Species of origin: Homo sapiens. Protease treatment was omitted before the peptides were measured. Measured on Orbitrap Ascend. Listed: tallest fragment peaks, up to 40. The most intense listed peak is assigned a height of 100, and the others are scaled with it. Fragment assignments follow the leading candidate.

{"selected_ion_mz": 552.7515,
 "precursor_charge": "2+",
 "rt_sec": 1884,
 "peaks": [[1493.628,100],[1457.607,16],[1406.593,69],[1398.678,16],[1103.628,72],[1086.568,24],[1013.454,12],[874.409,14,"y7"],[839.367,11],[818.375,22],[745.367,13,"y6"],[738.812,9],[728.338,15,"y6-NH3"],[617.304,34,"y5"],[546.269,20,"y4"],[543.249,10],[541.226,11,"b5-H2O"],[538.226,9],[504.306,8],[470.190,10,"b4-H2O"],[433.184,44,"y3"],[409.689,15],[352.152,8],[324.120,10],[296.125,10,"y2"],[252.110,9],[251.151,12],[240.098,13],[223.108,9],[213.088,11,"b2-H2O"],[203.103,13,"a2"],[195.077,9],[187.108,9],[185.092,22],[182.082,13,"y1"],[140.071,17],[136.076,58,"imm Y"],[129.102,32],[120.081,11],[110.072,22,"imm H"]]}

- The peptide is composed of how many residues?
  9 residues.

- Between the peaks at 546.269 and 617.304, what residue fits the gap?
  Spacing 71.035 -> alanine (A), residue mass 71.037.

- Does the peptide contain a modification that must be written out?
  Nope.

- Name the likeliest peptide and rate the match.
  {"ETEQAIHNY": "99%"}